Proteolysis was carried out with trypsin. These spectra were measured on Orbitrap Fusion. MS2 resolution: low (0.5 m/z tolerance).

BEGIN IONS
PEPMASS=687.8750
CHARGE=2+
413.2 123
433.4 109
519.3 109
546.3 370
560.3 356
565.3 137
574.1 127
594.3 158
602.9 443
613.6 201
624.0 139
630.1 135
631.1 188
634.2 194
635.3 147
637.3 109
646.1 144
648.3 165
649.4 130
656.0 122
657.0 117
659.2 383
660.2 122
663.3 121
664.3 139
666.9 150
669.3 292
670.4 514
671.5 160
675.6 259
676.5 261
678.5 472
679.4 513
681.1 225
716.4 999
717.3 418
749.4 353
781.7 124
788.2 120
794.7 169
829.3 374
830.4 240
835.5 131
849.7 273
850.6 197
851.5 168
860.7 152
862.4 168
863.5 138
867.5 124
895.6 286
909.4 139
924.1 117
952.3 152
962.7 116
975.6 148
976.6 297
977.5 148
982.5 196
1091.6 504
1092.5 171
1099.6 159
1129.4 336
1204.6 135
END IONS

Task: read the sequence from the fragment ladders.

For precursor m/z 687.8750 and charge 2+: neutral mass 1373.735 Da.

The y series is read from the C-terminus and starts from water plus a proton (19.018):
y ion 413.2: +394.2 = a stretch of undetermined residues
y ion 560.3: +147.1 = F
y ion 659.2: +98.9 = V
y ion 716.4: +57.2 = G
y ion 829.3: +112.9 = L/I
y ion 976.6: +147.3 = F
y ion 1091.6: +115.0 = D
y ion 1204.6: +113.0 = L/I
From the end of the y ladder to the whole peptide (MH+): 170.1 = a gap that could be A + V, or G + L/I

b ladder as read from the N-terminus, with a proton (1.007) as the base:
b ion 546.3: +545.3 = a stretch of undetermined residues
b ion 962.7: +416.4 = a stretch of undetermined residues
b ion 1099.6: +136.9 = H
How far from the last b ion to MH+ minus water? 257.1 = a gap that could be A + W, or C(+57.02) + P, or E + K/Q, or R + T

These steps get as far as [170.1]LDFLGVFH[257.1], leaving the gaps open. Mass does not tell L from I, so L stands for either.

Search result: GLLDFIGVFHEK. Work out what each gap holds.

170.1 = GL (calculated 170.106)
257.1 = EK (calculated 257.138)
Whole peptide: calculated 1373.734 Da, measured 1373.735.

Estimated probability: 99%
Peak identities: 413.2 is y3, 546.3 is b5, 560.3 is y4, 602.9 is y10 2+, 659.2 is y5, 660.2 is y5 M+1, 678.5 is precursor-H2O 2+, 716.4 is y6, 717.3 is y6 M+1, 829.3 is y7, 830.4 is y7 M+1, 962.7 is b9, 976.6 is y8, 977.5 is y8 M+1, 1091.6 is y9, 1092.5 is y9 M+1, 1099.6 is b10, 1204.6 is y10